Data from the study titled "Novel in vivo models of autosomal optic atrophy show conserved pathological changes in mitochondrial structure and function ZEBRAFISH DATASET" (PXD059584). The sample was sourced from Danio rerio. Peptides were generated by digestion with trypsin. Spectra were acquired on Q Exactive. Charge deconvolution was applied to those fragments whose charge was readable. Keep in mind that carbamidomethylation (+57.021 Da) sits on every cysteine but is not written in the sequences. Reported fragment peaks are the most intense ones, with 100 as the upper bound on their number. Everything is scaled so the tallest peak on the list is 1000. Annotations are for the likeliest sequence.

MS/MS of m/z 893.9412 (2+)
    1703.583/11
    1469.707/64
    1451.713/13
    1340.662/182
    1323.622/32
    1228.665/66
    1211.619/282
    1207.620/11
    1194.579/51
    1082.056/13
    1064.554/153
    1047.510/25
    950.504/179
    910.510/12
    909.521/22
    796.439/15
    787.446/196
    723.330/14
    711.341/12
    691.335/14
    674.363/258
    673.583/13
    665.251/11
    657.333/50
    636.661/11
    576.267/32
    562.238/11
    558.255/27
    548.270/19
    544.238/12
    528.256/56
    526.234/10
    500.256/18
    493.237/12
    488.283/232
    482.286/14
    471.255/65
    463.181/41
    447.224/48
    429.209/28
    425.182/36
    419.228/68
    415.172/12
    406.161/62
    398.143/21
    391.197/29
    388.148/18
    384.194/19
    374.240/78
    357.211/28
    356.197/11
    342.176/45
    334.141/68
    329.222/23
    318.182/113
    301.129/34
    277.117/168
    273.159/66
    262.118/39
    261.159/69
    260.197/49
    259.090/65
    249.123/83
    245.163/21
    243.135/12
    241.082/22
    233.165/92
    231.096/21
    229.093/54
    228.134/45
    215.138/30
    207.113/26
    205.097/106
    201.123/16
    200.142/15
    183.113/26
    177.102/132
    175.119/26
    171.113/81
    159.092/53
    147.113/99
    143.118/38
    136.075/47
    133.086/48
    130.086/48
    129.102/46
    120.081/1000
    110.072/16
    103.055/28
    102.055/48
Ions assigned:
ion	m/z
y1 +K	147.11
y2 +I	260.20
y3 +N	374.24
y4 +N	488.28
y5 +W	674.36
y6 +L	787.45
y7 +Y	950.50
y8 +N	1064.55
y9 +F	1211.62
y10 +E	1340.66
y11 +E	1469.71
b2 +LG	171.11
b3 +F	318.18
b4 +E	447.22
b5 +E	576.27
b6 +F	723.33
y1-H2O	129.10
y1-NH3	130.09
y3-NH3	357.21
y4-NH3	471.26
y5-NH3	657.33
b4-H2O	429.21
b5-H2O	558.26
a2	143.12
a4	419.23
a5	548.27
internal GF-CO	177.10
internal NI-CO	200.14
internal GF	205.10
internal NI	228.13
internal NN	229.09
internal FE-CO	249.12
internal FN	262.12
internal FE	277.12
internal WN	301.13
internal GFE	334.14
internal NNI	342.18
internal FEE-H2O	388.15
internal NYL	391.20
internal FEE	406.16
internal WNN	415.17
internal FNY	425.18
internal GFEE	463.18
internal LWNN	528.26
imm E	102.06
imm F	120.08
imm Y	136.08
imm W	159.09
Ranked matches:
  LGFEEFNYLWNNIK | 0.99
Calculated monoisotopic mass: 1785.8726 Da
Precursor mass error: -2.7 ppm
Intensity explained: 81%
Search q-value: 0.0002
Organism: Danio rerio